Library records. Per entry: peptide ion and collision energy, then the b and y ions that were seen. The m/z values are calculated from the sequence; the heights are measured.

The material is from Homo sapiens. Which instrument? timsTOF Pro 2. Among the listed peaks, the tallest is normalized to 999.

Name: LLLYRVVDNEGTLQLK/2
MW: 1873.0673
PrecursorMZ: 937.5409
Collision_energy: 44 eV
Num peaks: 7
388.255 487 y3
501.340 961 y4
857.561 999 b7
902.494 699 y8
972.588 325 b8
1486.826 425 b13
1614.885 662 b14

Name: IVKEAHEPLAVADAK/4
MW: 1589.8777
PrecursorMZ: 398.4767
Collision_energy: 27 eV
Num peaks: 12
218.150 999 y2
333.177 442 y3
404.214 840 y4
404.222 726 b7²⁺
470.297 464 b4
503.282 459 y5
509.290 420 b9²⁺
574.320 420 y6
594.343 470 b11²⁺
678.393 284 b6
807.436 268 b7
904.489 600 b8

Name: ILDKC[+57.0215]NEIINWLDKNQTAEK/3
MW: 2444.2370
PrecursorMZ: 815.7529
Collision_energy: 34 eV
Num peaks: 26
227.175 174 b2
342.202 530 b3
409.722 610 y7²⁺
448.240 436 y4
607.316 999 b10²⁺
690.342 288 y6
730.381 543 y12²⁺
744.371 684 b6
756.898 362 b12²⁺
786.923 523 y13²⁺
818.437 617 y7
873.413 597 b7
878.459 657 b14²⁺
908.465 375 y15²⁺
933.464 650 y8
935.480 476 b15²⁺
986.498 409 b8
988.481 503 y16²⁺
1052.528 603 y17²⁺
1099.582 691 b9
1110.042 704 y18²⁺
1150.073 630 b19²⁺
1213.625 422 b10
1232.627 369 y10
1346.670 623 y11
1459.754 188 y12

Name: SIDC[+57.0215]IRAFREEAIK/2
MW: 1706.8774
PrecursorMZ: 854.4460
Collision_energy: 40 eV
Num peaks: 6
260.197 999 y2
460.277 508 y4
745.366 587 b6
892.489 771 y7
963.526 719 y8
1119.627 438 y9

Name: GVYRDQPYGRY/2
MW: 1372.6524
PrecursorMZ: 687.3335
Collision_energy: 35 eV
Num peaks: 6
591.289 89 b5
655.320 854 y5
719.347 516 b6
783.378 338 y6
898.405 999 y7
1036.485 298 b9

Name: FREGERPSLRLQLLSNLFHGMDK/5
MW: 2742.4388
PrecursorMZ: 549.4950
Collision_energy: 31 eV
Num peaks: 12
294.134 696 y5²⁺
388.196 535 b6²⁺
393.180 856 y3
450.202 999 y4
480.238 387 b8²⁺
587.261 428 y5
619.283 939 b5
671.373 820 b11²⁺
734.329 511 y6
949.024 541 b16²⁺
1005.566 470 b17²⁺
1048.488 399 y9

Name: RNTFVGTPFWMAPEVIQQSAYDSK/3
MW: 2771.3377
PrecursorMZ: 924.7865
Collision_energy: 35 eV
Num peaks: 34
234.145 683 y2
349.172 824 y3
510.767 853 b9²⁺
512.235 53 y4
519.267 614 b4
583.272 304 y5
603.806 625 b10²⁺
618.336 356 b5
669.327 771 b11²⁺
670.304 520 y6
675.357 356 b6
682.838 567 y12²⁺
704.845 549 b12²⁺
718.357 648 y13²⁺
776.405 327 b7
798.363 187 y7
867.427 579 b15²⁺
923.969 514 b16²⁺
926.421 742 y8
998.977 631 y17²⁺
1020.526 538 b9
1039.505 345 y9
1049.501 999 y18²⁺
1052.028 315 b18²⁺
1078.012 614 y19²⁺
1095.544 543 b19²⁺
1138.574 356 y10
1206.605 491 b10
1212.594 315 b21²⁺
1337.646 427 b11
1364.669 555 y12
1408.683 64 b12
1435.706 286 y13
1566.747 298 y14

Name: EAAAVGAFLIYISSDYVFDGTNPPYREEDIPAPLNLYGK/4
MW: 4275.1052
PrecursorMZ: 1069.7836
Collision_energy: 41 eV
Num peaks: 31
272.124 610 b3
343.161 644 b4
402.734 704 y7²⁺
442.230 617 b5
480.282 838 y4
486.779 717 y9²⁺
543.321 784 y10²⁺
570.288 94 b7
594.325 503 y5
717.357 322 b8
804.461 483 y7
830.441 489 b9
875.499 376 y8
937.986 456 y16²⁺
943.525 376 b10
972.551 791 y9
986.512 999 y17²⁺
1085.635 282 y10
1094.058 174 y19²⁺
1106.588 382 b11
1122.568 510 y20²⁺
1180.082 778 y21²⁺
1200.662 577 y11
1219.672 335 b12
1253.616 590 y22²⁺
1303.150 724 y23²⁺
1384.682 449 y24²⁺
1409.690 570 b26²⁺
1485.711 664 y26²⁺
1667.301 624 y29²⁺
1671.826 376 b16

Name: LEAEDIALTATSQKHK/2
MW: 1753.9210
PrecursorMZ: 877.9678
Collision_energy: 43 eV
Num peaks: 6
742.362 882 b7
799.442 531 y7
855.446 333 b8
900.490 999 y8
1027.531 225 b10
1084.611 486 y10